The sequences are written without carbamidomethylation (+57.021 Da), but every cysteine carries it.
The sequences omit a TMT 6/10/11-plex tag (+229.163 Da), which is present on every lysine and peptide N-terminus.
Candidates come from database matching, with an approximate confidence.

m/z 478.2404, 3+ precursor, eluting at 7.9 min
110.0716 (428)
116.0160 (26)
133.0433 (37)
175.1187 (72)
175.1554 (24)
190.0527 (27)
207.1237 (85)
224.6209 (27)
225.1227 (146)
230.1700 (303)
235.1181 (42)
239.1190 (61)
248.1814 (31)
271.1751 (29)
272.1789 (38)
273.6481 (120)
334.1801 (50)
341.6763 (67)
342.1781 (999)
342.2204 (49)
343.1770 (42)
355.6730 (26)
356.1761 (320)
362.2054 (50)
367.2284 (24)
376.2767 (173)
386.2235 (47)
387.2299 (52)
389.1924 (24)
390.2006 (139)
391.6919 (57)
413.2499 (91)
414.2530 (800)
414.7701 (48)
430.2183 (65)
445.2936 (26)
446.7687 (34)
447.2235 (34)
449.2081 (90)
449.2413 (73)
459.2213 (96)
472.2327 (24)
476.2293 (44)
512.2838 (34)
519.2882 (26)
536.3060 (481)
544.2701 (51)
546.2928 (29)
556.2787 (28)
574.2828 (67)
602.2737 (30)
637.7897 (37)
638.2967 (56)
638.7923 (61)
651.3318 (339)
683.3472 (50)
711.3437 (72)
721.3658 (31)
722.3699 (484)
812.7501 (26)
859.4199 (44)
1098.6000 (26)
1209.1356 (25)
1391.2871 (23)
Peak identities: y1 (376.2767) | y2 (536.3060) | y3 (651.3318) | y4 (722.3699) | y5^2 (430.2183) | b1 (390.2006) | b3 (574.2828) | b4 (711.3437) | b4^2 (356.1761) | b5^2 (391.6919) | b6^2 (449.2081) | b2-H2O (459.2213) | b3-H2O (556.2787) | a1 (362.2054) | a2 (449.2413) | a3 (546.2928) | a4 (683.3472) | precursor-H2O^3 (472.2327) | PH-CO internal (207.1237) | PH internal (235.1181) | imm. H (110.0716) | imm. C(cam) (133.0433) | cleaved tag (230.1700)
Ranking:
#1 CSPHADCK - high
Molecular formula: C53[13C]8H99N15[15N]2O18S2; Calculated monoisotopic mass: 1431.7005 Da; Matched intensity: 50%; Protein: Fibrillin-1 (FBN1, A0A8V0ZDK1); Position in protein: 1372-1379; Species: Gallus gallus

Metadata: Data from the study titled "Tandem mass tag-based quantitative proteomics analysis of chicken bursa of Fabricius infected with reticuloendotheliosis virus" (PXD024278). The sample originates from Gallus gallus. Experimental condition: strain: specific-pathogen-free chicken; material: bursa of Fabricius; fraction: 8. Digest: trypsin. Instrument: Q Exactive Plus; fragmentation: HCD.